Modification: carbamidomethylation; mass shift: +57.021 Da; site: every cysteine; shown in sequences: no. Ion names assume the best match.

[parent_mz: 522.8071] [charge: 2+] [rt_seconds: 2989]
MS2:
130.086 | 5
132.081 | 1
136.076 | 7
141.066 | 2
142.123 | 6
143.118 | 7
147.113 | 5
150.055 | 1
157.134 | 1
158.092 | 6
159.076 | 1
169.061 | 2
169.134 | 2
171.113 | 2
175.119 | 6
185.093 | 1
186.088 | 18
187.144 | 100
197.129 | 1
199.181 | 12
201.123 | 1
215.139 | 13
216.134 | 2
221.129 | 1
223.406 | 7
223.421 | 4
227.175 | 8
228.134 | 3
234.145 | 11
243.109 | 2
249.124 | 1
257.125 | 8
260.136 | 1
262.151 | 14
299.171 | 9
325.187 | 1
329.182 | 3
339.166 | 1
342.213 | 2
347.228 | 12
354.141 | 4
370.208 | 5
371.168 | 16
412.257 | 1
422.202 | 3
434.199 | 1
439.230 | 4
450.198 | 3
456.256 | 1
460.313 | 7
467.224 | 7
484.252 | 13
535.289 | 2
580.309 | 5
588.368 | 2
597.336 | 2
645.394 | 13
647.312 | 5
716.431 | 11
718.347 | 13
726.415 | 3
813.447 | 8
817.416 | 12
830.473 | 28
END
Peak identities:
147.113: y1 +K
234.145: y2 +S
347.228: y3 +I
460.313: y4 +I
588.368: y5 +Q
645.394: y6 +G
716.431: y7 +A
830.473: y8 +N
215.139: b2 +TL
329.182: b3 +N
130.086: y1-NH3
216.134: y2-H2O
813.447: y8-NH3
197.129: b2-H2O
439.230: b5-H2O
187.144: a2
158.092: int NA-CO
186.088: int NA
199.181: int II-CO
201.123: int IS
227.175: int II
228.134: int LN
243.109: int NAG
257.125: int AGQ
299.171: int LNA
370.208: int AGQI
371.168: int NAGQ
412.257: int GQII
Interpretation: TLNAGQIISK (99%)
Mods: none
Molecular formula: C45H81N13O15
Share of listed intensity explained: 68%
Bond coverage: 8 of 9
Precursor neutral mass: 1043.600 Da

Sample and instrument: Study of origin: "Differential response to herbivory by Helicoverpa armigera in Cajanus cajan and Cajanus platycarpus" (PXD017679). Derived from Cajanus cajan. Sample details: material: leaf. The proteins were cleaved with trypsin. Instrument: Q Exactive HF.